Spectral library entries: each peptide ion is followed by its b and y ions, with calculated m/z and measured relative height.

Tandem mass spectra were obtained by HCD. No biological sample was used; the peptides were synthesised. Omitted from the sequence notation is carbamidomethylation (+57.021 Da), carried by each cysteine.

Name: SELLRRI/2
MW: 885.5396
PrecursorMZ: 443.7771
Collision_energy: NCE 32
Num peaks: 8
132.102 16 y1
217.082 100 b2
279.198 43 y4 2+
288.203 16 y2
330.166 22 b3
335.740 77 y5 2+
378.230 23 b6 2+
599.351 12 b5

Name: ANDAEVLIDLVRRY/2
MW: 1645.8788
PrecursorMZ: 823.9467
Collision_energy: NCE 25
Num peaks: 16
186.087 1 b2
301.114 4 b3
338.182 5 y2
501.194 7 b5
524.319 3 y8 2+
573.853 19 y9 2+
600.262 7 b6
638.375 2 y10 2+
673.893 100 y11 2+
706.436 56 y5
713.346 8 b7
731.407 9 y12 2+
733.410 21 b13 2+
821.463 3 y6
934.547 1 y7
941.457 13 b9

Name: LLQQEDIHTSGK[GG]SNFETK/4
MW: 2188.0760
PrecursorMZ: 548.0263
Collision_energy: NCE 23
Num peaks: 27
147.113 4 y1
227.175 40 b2
248.160 10 y2
355.234 9 b3
377.203 4 y3
450.553 2 y11 3+
488.248 22 y12 3+
488.920 8 b12 3+
489.256 6 b8 2+
524.271 9 y4
526.590 4 y13 3+
555.945 2 b14 3+
556.273 4 y9 2+
569.604 5 y14 3+
606.796 5 y10 2+
612.290 18 y15 3+
638.314 7 y5
647.982 5 b16 3+
654.977 100 y16 3+
675.326 4 y11 2+
692.671 36 y17 3+
725.346 11 y6
727.362 9 b6
731.868 7 y12 2+
789.381 4 y13 2+
853.903 8 y14 2+
917.932 8 y15 2+

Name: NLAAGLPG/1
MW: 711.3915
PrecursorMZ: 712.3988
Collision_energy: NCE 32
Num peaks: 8
173.092 73 y2
228.134 89 b2
286.176 9 y3
299.171 68 b3
370.208 16 b4
414.235 3 y5
427.230 100 b5
540.314 59 b6

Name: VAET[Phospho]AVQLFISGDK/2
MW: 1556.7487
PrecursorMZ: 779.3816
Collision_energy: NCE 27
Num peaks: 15
147.113 8 y1
171.113 17 b2
300.155 11 b3
319.161 9 y3
406.193 39 y4
519.277 19 y5
552.207 15 b5
651.275 11 b6
666.346 33 y6
694.329 11 y12 2+
729.847 13 y13 2+
907.488 100 y8
1006.557 56 y9
1077.594 16 y10
1258.608 7 y11

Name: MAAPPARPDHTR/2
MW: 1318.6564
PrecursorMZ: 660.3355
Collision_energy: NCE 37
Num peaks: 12
175.119 57 y1
203.085 41 b2
274.122 25 b3
276.167 9 y2
413.226 100 y3
523.778 44 y9 2+
539.265 5 b6
559.297 11 y10 2+
625.305 20 y5
907.445 85 b9
1117.586 6 y10
1145.552 7 b11

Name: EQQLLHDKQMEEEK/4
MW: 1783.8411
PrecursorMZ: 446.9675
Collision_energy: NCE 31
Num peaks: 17
147.113 37 y1
276.155 36 y2
386.167 12 b3
391.845 32 y9 3+
405.198 13 y3
429.540 24 y10 3+
461.221 12 y7 2+
467.234 18 y11 3+
518.734 30 y8 2+
534.241 33 y4
587.264 100 y9 2+
643.806 28 y10 2+
665.281 50 y5
700.348 7 y11 2+
793.340 18 y6
921.435 7 y7
1036.462 7 y8